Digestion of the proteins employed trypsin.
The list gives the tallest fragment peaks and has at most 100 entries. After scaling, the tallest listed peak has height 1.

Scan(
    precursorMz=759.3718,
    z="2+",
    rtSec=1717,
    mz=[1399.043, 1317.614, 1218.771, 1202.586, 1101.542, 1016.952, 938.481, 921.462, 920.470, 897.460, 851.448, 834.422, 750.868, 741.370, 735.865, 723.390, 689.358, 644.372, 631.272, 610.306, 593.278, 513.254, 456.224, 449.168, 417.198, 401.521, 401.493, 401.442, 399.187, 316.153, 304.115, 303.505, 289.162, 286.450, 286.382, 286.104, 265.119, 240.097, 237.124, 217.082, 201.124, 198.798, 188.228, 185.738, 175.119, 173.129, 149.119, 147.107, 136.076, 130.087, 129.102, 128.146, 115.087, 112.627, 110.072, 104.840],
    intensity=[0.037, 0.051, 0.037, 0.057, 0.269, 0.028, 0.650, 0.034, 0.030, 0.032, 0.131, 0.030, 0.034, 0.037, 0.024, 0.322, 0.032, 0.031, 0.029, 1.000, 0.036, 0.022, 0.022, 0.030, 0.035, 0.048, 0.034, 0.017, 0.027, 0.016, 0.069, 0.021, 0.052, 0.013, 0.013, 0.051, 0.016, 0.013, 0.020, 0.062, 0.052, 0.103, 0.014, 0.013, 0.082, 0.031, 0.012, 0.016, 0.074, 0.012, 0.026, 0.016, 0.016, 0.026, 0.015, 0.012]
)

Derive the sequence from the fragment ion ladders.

Precursor m/z 759.3718 at 2+ works out to 1516.729 Da neutral mass.

The y ions, taken from the C-terminus, build up from water plus a proton (19.018):
y1 175.119: +156.101 = R
y2 289.162: +114.043 = N
y4 513.254: +224.092 = a gap, perhaps H + S
y5 610.306: +97.052 = P
y6 723.390: +113.084 = L/I
y7 851.448: +128.058 = Q
y8 938.481: +87.033 = S
y9 1101.542: +163.061 = Y
y10 1202.586: +101.044 = T
y11 1317.614: +115.028 = D
MH+ minus the last y ion: 200.12 = a gap, perhaps L/I + S, or T + V

b series (read from the N-terminus; start 1.007, a proton):
b2 201.124: +200.117 = a gap, perhaps L/I + S, or T + V
b3 316.153: +115.029 = D
b4 417.198: +101.045 = T

These singly charged ions give only part of the sequence: [200.117]DTYSQLP[224.092]NR. Read L as L or I.

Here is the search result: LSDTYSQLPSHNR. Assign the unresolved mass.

Gap 200.117 -> LS (200.116)
Gap 224.092 -> SH (224.091)
The peptide's calculated mass is 1516.727 Da.

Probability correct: 0.99
Labelled peaks: 175.119 (y1); 289.162 (y2); 513.254 (y4); 610.306 (y5); 723.390 (y6); 851.448 (y7); 938.481 (y8); 1101.542 (y9); 1202.586 (y10); 1317.614 (y11); 201.124 (b2); 316.153 (b3); 417.198 (b4); 593.278 (y5-NH3); 834.422 (y7-NH3); 920.470 (y8-H2O); 921.462 (y8-NH3); 399.187 (b4-H2O); 173.129 (a2); 217.082 (internal DT); 237.124 (internal TY-CO); 265.119 (internal TY); 286.104 (internal SDT-H2O); 304.115 (internal SDT); 110.072 (Imm-H); 136.076 (Imm-Y)